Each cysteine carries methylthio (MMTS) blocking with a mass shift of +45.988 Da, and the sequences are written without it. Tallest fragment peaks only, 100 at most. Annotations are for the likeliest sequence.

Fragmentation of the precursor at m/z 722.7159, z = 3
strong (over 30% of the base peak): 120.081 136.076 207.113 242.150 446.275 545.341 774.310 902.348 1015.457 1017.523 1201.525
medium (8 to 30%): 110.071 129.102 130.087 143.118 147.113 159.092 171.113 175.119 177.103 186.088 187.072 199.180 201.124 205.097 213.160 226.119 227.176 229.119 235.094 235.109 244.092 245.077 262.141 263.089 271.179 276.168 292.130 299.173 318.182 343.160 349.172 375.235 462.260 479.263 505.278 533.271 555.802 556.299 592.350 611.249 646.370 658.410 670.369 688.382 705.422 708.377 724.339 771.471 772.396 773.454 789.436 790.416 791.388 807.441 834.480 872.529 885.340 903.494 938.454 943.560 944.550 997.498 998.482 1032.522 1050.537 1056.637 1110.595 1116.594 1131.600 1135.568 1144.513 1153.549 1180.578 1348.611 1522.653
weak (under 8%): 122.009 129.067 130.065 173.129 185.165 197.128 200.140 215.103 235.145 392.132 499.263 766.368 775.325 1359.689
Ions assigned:
175.119 → y1
276.168 → y2
375.235 → y3
446.275 → y4
545.341 → y5
773.454 → y7
1017.523 → y9
1116.594 → y10
1359.689 → y12
205.097 → b2
318.182 → b3
708.377 → b6
807.441 → b7
1050.537 → b9
789.436 → b7-H2O
790.416 → b7-NH3
1032.522 → b9-H2O
1131.600 → b10-H2O
177.103 → a2
343.160 → internal VDQ
120.081 → imm. F
136.076 → imm. Y
Best hit: GFIQVYVDQVDEDIVAVTR (confidence 0.90)
Calculated monoisotopic mass: 2165.1004 Da; Precursor error: +11.7 ppm; Explained intensity: 33%; Backbone bonds with an ion: 12 of 18; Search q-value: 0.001; Source protein: Glycogen debranching enzyme (Agl, A6HVA9); Residues: 716-734; Observed mass: 2165.126 Da

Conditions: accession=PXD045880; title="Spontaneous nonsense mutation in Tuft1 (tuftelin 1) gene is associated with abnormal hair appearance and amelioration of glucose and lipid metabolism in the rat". The sample analysed here came from Rattus norvegicus. Liver powder solubilised in 1% SDS, reduced with TCEP, alkylated with MMTS, SP4 cleanup, Lys-C/trypsin digestion, C18 desalting; 50 cm C18 nanoLC, 120 min gradient, Orbitrap Exploris 480 DDA with FAIMS (-40/-60 V). Experimental condition: strain: BXH6 recombinant inbred; material: liver; genotype: wild type. Digested with trypsin. Fragmentation: HCD; instrument: Orbitrap Exploris 480.